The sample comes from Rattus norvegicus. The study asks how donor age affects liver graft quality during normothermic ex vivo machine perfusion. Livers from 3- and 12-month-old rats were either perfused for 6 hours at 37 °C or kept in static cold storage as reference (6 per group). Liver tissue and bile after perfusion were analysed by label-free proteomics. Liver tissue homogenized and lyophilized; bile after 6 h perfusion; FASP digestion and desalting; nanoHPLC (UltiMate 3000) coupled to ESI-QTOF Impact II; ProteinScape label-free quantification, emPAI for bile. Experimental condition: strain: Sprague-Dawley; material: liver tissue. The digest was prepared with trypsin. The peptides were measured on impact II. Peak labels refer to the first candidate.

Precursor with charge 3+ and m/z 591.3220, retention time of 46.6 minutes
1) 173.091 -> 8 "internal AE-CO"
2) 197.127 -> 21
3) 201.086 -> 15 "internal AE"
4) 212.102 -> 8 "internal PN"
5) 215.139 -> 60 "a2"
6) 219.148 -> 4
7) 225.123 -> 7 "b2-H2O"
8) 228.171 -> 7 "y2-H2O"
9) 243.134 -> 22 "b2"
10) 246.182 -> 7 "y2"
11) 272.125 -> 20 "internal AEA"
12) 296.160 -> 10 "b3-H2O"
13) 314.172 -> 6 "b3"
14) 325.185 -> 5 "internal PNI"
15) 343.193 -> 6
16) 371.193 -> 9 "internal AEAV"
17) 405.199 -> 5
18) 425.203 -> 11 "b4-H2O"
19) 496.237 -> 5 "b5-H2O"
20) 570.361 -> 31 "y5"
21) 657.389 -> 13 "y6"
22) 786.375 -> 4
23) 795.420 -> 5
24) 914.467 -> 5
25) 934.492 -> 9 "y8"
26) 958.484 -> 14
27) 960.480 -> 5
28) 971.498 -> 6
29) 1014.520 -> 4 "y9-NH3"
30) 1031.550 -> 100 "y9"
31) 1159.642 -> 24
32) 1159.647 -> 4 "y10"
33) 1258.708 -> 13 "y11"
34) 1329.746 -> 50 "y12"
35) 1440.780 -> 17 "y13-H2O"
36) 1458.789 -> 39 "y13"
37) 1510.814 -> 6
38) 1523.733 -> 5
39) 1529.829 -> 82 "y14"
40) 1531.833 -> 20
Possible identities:
1. ELAEAVKPNYSPNIVK (very strong)
Mods: none | Formula: C80H130N20O25 | Mass error: -4.2 ppm | Explained intensity: 81% | Bonds covered: 10 of 15 | Protein's organism: Rattus norvegicus